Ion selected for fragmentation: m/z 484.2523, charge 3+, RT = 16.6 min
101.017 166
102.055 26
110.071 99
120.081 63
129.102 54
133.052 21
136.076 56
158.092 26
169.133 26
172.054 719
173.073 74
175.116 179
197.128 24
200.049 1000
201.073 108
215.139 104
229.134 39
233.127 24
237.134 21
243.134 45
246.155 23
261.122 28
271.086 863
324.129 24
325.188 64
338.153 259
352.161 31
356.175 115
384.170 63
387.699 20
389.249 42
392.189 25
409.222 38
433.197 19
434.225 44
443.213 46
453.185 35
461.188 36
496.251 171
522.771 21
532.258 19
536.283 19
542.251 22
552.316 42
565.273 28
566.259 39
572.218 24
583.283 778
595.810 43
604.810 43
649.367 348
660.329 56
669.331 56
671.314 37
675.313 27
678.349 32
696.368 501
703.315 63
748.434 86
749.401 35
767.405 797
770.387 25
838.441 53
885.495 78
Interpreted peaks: y1 +R 175.116, y3 +IT 389.249, y4 +Y 552.316, y5 +P 649.367, y5^2 325.188, y6 +V 748.434, y7 +H 885.495, y10^2 +EGH 604.810, y11^2 +E 669.331, b2 +LE 243.134, b5 +EGH 566.259, b6 +H 703.315, b6^2 352.161, y1-NH3 158.092, y10-H2O^2 595.810, y11-H2O^2 660.329, a2 215.139, imm(E) 102.055, imm(H) 110.071, imm(Y) 136.076
Leading candidate: LEEGHHVPYITR, very high
Mods: none; Monoisotopic mass: 1449.7365 Da; Precursor mass error: -1.0 ppm; Backbone bonds with an ion: 8 of 11; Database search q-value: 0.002; Protein match: Mucin-2 (Muc2, Q80Z19); Organism: Mus musculus; Observed mass: 1449.735 Da; Specificity: one end was not made by the enzyme; Residues whose order the peaks leave open: E3-H5, I10-T11

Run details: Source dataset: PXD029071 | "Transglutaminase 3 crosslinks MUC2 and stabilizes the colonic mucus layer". Organism(s): Mus musculus. Conditions of this sample: strain: C57BL/6N; material: colonic mucus, MUC2 gel band; genotype: wild type. Digestion enzyme: trypsin. What were the spectra measured on? Q Exactive HF.